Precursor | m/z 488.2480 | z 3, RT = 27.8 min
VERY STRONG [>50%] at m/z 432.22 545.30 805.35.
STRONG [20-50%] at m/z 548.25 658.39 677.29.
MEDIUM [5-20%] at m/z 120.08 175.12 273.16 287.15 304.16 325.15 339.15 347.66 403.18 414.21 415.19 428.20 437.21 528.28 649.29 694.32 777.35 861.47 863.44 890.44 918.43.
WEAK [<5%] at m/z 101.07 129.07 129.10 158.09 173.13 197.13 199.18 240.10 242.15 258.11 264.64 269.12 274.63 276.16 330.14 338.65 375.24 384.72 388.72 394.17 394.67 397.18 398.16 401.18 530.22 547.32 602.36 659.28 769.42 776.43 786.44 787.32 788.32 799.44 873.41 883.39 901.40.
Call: FREDEQLLQER [very high]
Modifications: none
Molecular formula: C62H99N19O22
Calculated monoisotopic mass: 1461.7212 Da
Precursor error: +0.7 ppm
Explained intensity: 83%
Precursor neutral mass: 1461.722 Da
Ion assignments:
m/z 175.12: y1
m/z 304.16: y2
m/z 432.22: y3
m/z 545.30: y4
m/z 273.16: y4(2+)
m/z 658.39: y5
m/z 786.44: y6
m/z 548.25: b4
m/z 274.63: b4(2+)
m/z 677.29: b5
m/z 339.15: b5(2+)
m/z 805.35: b6
m/z 403.18: b6(2+)
m/z 918.43: b7
m/z 158.09: y1-NH3
m/z 414.21: y3-H2O
m/z 415.19: y3-NH3
m/z 528.28: y4-NH3
m/z 264.64: y4-NH3(2+)
m/z 769.42: y6-NH3
m/z 384.72: y6-H2O(2+)
m/z 287.15: b2-NH3
m/z 659.28: b5-H2O
m/z 330.14: b5-H2O(2+)
m/z 788.32: b6-NH3
m/z 394.17: b6-H2O(2+)
m/z 394.67: b6-NH3(2+)
m/z 901.40: b7-NH3
m/z 649.29: a5
m/z 777.35: a6
m/z 890.44: a7
m/z 240.10: EQ-H2O internal
m/z 242.15: QL internal
m/z 258.11: EQ internal
m/z 401.18: RED internal
m/z 530.22: REDE internal
m/z 101.07: Imm-Q
m/z 120.08: Imm-F

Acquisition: Sample details: run type: standard. These are HCD spectra. The sample consists of synthetic peptides.